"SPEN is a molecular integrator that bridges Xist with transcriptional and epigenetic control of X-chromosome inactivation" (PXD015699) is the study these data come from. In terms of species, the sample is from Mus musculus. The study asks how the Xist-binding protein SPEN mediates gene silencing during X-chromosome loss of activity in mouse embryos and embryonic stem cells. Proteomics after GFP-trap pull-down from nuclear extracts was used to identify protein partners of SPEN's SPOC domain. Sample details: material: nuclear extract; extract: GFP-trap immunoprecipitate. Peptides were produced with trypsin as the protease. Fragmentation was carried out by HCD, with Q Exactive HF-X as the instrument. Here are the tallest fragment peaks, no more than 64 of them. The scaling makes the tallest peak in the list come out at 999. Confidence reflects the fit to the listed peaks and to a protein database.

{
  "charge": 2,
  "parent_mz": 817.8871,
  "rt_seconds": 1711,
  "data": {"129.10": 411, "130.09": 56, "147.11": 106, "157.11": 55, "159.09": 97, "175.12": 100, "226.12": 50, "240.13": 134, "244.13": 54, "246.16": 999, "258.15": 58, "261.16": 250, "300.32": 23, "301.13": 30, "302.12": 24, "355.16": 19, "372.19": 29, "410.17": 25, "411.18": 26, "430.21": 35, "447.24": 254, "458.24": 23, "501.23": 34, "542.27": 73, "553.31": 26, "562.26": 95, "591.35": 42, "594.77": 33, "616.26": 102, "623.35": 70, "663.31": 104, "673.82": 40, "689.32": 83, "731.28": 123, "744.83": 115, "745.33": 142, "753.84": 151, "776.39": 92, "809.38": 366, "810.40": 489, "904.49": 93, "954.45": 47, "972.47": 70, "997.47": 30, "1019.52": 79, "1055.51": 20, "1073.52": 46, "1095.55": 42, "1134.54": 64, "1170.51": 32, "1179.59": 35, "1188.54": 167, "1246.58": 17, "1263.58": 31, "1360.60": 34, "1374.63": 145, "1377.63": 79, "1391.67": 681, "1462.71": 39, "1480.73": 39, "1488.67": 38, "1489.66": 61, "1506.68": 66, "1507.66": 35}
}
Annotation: 147.11 y1; 261.16 y2; 447.24 y3; 562.26 y4; 663.31 y5; 776.39 y6; 904.49 y7; 1019.52 y8; 1134.54 y9; 1263.58 y10; 1377.63 y11; 689.32 y11++; 1506.68 y12; 753.84 y12++; 258.15 b2; 372.19 b3; 501.23 b4; 616.26 b5; 731.28 b6; 972.47 b8; 1073.52 b9; 1188.54 b10; 594.77 b10++; 1374.63 b11; 1488.67 b12; 744.83 b12++; 129.10 y1-H2O; 130.09 y1-NH3; 244.13 y2-NH3; 430.21 y3-NH3; 1360.60 y11-NH3; 745.33 y12-NH3++; 240.13 b2-H2O; 355.16 b3-NH3; 954.45 b8-H2O; 1055.51 b9-H2O; 809.38 parent-NH3++; 301.13 int. WN; 302.12 int. DW; 159.09 imm W; 1489.66 b12 iso1
Plausible peptides:
#1 KENEDDKLTDWNK (99%)
Mods: none
Chemical formula: C69H107N19O27
Intensity explained: 57%
Protein: RNA binding motif protein 6 (Rbm6, S4R1W5)
Order taken from the database: none